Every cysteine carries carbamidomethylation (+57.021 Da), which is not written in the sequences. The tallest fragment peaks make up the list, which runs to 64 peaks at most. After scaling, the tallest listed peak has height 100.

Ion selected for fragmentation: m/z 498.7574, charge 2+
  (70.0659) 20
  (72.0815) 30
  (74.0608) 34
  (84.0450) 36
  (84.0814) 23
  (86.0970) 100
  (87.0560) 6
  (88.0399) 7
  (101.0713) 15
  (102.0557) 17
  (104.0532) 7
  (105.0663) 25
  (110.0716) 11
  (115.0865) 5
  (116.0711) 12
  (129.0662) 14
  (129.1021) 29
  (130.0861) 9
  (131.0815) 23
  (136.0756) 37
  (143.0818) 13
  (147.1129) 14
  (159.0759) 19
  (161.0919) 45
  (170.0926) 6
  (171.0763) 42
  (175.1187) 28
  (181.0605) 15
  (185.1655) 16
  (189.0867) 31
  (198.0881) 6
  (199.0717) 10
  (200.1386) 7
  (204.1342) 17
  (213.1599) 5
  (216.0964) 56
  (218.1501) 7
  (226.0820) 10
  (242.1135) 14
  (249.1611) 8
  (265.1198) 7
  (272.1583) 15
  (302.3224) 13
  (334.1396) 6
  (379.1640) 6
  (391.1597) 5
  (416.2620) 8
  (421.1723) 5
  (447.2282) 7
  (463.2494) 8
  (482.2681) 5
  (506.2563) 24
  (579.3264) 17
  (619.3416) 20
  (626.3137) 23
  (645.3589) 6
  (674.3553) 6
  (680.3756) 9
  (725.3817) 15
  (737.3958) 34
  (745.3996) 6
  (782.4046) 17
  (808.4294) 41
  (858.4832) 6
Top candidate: TSAGTYQIR
ID confidence: 0.99
Could also be: none close
Modifications: none
Elemental formula: C42H69N13O15
Monoisotopic mass: 995.5036 Da
Mass error: -3.4 ppm
Bond coverage: 6 of 8
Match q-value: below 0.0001
Protein match: Clathrin associated adaptor complex/ mu2 subunit/ C-terminal domain protein (QR46_2108, A0A132NUX3)
Measured neutral mass: 995.500 Da
Order not fixed by the main ion series: T1-S2, Q7-I8
Fragment matches: {"74.0608": "a1", "84.0450": "immonium Q-NH3", "86.0970": "immonium L/I", "101.0713": "immonium Q", "136.0756": "immonium Y", "161.0919": "a2", "171.0763": "b2-H2O", "175.1187": "y1", "189.0867": "b2", "198.0881": "int(SAG-H2O)", "216.0964": "int(SAG)", "242.1135": "b3-H2O", "416.2620": "y3", "579.3264": "y4", "680.3756": "y5", "737.3958": "y6", "808.4294": "y7"}

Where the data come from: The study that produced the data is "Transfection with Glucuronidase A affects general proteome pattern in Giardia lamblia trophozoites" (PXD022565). Species of origin: Giardia duodenalis assemblage B. The digest was prepared with trypsin. For these measurements the instrument was Q Exactive HF and fragmentation was done by HCD.